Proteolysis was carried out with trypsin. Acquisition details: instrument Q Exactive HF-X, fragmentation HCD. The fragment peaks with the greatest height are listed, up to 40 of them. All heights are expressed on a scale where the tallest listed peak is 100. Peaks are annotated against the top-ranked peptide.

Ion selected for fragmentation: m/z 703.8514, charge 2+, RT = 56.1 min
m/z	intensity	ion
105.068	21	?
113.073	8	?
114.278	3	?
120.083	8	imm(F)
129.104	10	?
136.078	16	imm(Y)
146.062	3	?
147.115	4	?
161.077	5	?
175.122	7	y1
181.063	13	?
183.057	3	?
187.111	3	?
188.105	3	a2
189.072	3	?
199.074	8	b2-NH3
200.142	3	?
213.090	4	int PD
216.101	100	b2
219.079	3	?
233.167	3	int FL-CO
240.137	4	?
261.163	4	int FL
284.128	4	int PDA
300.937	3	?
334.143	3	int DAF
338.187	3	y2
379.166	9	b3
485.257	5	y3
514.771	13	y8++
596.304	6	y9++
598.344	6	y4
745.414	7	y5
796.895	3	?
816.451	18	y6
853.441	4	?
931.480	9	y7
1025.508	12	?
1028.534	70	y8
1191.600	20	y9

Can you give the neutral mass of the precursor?
1405.688 Da, from (m/z − 1.00728) × 2.

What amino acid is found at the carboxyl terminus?
R (arginine).

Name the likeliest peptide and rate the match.
SQYPDAFLFYR (99%)

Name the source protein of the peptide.
DNA mismatch repair protein MutS (mutS, A0A2R8A1J0, Carnobacterium divergens), residues 19 to 29.

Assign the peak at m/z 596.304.
Assignment for m/z 596.304: y9++, i.e. the last 9 residues (YPDAFLFYR), charge 2+.